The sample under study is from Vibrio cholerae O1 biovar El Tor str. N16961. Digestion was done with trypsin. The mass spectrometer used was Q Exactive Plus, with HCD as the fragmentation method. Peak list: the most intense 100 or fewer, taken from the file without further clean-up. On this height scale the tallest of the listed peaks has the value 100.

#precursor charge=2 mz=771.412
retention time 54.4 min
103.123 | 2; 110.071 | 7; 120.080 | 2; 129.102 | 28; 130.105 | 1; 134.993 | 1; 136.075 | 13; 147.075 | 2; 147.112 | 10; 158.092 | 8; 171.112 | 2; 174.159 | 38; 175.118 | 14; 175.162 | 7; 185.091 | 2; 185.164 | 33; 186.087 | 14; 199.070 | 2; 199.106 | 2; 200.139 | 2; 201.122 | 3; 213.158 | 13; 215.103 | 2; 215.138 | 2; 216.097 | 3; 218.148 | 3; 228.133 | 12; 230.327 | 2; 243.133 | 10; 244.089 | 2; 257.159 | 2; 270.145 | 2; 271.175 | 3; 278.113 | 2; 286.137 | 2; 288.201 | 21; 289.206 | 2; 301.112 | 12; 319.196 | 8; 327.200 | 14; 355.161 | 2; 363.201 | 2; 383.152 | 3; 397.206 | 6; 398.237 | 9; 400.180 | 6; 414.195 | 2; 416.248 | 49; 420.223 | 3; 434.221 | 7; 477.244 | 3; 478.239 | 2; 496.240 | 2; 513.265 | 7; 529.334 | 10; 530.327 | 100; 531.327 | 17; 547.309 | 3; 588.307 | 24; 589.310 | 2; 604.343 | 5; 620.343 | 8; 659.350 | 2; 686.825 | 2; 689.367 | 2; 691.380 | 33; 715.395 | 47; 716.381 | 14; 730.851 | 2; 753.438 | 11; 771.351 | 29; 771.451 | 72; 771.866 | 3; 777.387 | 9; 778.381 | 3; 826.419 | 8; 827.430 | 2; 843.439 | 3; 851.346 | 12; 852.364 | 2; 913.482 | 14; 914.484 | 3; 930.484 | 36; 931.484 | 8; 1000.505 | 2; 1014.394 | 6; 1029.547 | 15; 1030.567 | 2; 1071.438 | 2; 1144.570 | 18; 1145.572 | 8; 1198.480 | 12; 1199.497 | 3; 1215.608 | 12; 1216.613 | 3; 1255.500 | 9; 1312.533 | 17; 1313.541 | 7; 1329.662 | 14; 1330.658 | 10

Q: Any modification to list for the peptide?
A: None.

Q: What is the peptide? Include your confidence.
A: VINADVSQPALDTAK - almost certain

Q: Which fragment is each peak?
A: 147.112: y1 +K; 218.148: y2 +A; 319.196: y3 +T; 434.221: y4 +D; 547.309: y5 +L; 715.395: y7 +PA; 930.484: y9 +SQ; 1029.547: y10 +V; 1144.570: y11 +D; 1215.608: y12 +A; 1329.662: y13 +N; 213.158: b2 +VI; 327.200: b3 +N; 398.237: b4 +A; 513.265: b5 +D; 129.102: y1-H2O; 200.139: y2-H2O; 201.122: y2-NH3; 826.419: y8-NH3; 496.240: b5-NH3; 185.164: a2; 286.137: internal ADV; 301.112: internal NAD; 397.206: internal PALD; 400.180: internal NADV; 414.195: internal INAD; 130.105: y1-H2O 13C; 931.484: y9 13C; 1145.572: y11 13C; 1216.613: y12 13C; 1330.658: y13 13C

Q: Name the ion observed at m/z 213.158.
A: mz=213.158; ion=b2; description=the first 2 residues (VI), charge 1+

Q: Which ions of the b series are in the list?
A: b2, b3, b4 and b5.

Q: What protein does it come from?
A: Ribosomal RNA large subunit methyltransferase I (rlmI, Q9KSA5), residues 245 to 259.

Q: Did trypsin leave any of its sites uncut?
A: None.